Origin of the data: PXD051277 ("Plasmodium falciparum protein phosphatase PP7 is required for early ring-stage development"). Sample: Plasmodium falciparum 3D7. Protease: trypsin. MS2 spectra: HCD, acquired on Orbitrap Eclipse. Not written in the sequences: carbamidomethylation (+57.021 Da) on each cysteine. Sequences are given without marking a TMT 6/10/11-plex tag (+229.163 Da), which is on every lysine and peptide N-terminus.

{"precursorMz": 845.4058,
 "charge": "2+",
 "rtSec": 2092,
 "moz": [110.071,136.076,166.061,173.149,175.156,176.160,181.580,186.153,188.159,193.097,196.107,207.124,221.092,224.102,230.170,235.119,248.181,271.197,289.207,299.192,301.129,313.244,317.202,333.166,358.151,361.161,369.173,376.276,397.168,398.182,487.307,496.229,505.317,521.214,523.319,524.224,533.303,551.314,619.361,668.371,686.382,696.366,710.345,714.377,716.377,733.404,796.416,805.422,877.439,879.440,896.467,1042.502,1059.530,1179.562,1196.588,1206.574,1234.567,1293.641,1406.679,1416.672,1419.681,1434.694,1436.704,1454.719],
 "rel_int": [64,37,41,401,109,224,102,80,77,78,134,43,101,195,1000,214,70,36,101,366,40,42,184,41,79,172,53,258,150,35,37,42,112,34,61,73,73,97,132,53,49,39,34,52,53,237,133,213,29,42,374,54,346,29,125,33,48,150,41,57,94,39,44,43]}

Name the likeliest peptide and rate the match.
S[Phospho]PHYYNNEK
Estimated probability: 99%

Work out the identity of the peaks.
110.071: imm(H), 136.076: imm(Y), 230.170: cleaved tag, 369.173: a1, 376.276: y1, 397.168: b1, 398.182: internal PHY, 487.307: y2-18, 505.317: y2, 533.303: b3-98, 619.361: y3, 696.366: b4-98, 716.377: y4-17, 733.404: y4, 796.416: prec-98(2+), 879.440: y5-17, 896.467: y5, 1042.502: y6-17, 1059.530: y6, 1179.562: y7-17, 1196.588: y7, 1293.641: y8

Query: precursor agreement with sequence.
Error in ppm: +0.3 (calculated m/z 845.4055).